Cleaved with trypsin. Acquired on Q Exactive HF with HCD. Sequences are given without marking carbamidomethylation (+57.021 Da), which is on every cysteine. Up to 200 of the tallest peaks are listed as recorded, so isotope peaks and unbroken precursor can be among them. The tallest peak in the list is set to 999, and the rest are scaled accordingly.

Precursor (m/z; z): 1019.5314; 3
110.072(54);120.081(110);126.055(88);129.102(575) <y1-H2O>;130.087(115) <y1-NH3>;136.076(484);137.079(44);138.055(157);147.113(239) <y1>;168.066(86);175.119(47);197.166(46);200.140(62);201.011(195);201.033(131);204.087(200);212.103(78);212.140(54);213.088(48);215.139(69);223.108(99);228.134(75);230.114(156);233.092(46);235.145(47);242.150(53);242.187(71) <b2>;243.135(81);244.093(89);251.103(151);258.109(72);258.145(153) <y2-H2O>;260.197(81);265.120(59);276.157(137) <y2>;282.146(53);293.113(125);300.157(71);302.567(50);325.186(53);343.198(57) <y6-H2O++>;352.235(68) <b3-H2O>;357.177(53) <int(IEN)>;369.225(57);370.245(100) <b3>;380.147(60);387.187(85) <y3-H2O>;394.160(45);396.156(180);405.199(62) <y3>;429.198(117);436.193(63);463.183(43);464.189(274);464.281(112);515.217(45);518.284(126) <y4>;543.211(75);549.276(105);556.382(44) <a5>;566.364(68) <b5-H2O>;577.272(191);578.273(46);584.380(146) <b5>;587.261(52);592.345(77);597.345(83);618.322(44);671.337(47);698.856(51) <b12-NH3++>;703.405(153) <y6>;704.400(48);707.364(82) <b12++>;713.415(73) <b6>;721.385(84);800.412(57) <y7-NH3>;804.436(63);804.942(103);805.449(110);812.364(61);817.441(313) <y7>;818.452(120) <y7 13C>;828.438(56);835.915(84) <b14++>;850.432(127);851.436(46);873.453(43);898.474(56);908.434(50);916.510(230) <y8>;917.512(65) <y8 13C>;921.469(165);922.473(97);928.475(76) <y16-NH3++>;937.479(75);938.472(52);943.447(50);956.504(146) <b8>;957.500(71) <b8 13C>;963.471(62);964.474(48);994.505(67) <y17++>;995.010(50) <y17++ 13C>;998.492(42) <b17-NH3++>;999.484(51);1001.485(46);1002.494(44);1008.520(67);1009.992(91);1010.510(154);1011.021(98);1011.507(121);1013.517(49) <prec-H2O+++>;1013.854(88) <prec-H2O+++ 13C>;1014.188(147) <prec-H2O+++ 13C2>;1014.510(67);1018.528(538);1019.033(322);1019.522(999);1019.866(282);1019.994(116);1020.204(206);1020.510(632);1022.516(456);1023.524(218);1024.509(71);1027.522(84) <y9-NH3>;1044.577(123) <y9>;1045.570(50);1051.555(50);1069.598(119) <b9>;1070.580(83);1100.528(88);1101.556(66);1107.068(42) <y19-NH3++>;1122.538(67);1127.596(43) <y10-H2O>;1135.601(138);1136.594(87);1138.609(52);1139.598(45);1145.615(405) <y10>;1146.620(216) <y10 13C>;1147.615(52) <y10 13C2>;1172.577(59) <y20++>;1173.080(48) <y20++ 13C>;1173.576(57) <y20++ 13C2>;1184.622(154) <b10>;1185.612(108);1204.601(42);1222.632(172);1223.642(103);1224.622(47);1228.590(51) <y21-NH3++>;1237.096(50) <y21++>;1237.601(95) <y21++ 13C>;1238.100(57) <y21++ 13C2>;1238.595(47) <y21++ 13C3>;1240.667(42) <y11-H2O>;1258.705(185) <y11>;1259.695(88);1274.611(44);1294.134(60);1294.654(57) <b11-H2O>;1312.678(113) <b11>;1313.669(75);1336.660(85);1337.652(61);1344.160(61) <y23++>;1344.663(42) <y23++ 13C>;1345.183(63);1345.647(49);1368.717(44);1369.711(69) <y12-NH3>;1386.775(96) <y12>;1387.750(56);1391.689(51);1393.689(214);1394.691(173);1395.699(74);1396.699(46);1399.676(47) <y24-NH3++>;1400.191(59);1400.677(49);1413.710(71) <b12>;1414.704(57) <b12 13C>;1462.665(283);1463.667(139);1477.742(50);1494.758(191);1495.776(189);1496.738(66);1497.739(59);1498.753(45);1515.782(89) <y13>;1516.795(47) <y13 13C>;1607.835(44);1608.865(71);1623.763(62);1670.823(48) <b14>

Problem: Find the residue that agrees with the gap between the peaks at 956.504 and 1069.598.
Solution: The residue mass of leucine or isoleucine (L/I) is 113.084, which matches the gap of 113.094.

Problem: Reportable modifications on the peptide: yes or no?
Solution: The answer is no.

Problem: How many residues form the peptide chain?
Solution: Residues: 26.

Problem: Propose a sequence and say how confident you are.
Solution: KIQTIENELDQTQEQLTQVNGKLEEK
ID confidence: 99%
Runners-up: none

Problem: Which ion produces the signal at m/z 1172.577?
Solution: At m/z 1172.577 the ion is y20++, which denotes the last 20 residues (NELDQTQEQLTQVNGKLEEK), charge 2+.